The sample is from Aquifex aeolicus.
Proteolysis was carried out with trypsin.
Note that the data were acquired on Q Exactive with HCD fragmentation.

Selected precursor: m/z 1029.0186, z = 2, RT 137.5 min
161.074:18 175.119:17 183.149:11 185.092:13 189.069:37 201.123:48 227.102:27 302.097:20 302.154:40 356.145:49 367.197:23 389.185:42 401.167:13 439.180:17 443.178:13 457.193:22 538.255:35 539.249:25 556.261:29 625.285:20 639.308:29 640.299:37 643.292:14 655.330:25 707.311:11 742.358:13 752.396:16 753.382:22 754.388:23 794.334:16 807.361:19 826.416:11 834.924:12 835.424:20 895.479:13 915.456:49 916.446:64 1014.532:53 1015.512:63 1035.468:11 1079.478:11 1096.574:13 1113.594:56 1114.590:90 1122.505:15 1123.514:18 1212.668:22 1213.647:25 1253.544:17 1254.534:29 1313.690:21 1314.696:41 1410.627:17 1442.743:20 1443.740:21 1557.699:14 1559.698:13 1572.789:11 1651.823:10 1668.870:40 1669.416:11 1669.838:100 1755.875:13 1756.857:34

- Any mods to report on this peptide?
  Negative.

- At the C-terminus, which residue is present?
  Lysine, symbol K.

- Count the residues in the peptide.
  Residue count: 19.

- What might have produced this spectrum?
  * GMISPEETVVVYITGNGYK	99%

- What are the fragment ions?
  367.197,y(3)
538.255,y(5)
639.308,y(6)
752.396,y(7)
915.456,y(8)
1014.532,y(9)
1113.594,y(10)
1212.668,y(11)
1313.690,y(12)
1442.743,y(13)
1668.870,y(15)
834.924,y(15)++
1755.875,y(16)
189.069,b(2)
302.154,b(3)
389.185,b(4)
1096.574,y(10)-NH3
1651.823,y(15)-NH3
826.416,y(15)-NH3++
161.074,a(2)
356.145,int. PEE
443.178,int. SPEE
457.193,int. PEET
556.261,int. PEETV
655.330,int. PEETVV
835.424,y(15)++ M+1
1443.740,y(13) M+1

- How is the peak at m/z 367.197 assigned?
  m/z: 367.197 | Ion: y(3) | Description: the last 3 residues (GYK), charge 1+